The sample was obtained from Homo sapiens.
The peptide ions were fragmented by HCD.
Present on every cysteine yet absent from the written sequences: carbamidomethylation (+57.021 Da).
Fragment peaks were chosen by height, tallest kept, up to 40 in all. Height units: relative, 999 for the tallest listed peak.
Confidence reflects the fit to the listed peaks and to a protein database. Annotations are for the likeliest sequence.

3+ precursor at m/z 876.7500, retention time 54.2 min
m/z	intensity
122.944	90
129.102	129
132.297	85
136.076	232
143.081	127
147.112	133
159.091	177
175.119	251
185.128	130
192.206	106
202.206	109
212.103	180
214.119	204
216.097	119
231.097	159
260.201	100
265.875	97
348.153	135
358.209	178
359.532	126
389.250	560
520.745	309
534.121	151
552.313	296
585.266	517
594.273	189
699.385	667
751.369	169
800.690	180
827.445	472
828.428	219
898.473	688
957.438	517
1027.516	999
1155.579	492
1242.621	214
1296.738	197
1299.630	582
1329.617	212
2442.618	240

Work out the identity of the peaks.
y1+ at 175.119, y3+ at 389.250, y4+ at 552.313, y5+ at 699.385, y6+ at 827.445, y7+ at 898.473, y8+ at 1027.516, y9+ at 1155.579, y10+ at 1242.621, y11+ at 1299.630, b2+ at 185.128, b8+ at 957.438, b10++ at 594.273, b12+ at 1329.617, b9-H2O++ at 520.745, b10-H2O++ at 585.266, internal AA at 143.081, internal SQ at 216.097, internal TE at 231.097, immonium Y at 136.076

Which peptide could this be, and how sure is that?
ALNHTEQYTEAAGSQEAQFYTLR - 0.99

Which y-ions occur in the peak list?
y1, y3, y4, y5, y6, y7, y8, y9, y10 and y11.

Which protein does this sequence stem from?
Xaa-Arg dipeptidase (PM20D2, Q8IYS1), residues 374 to 396.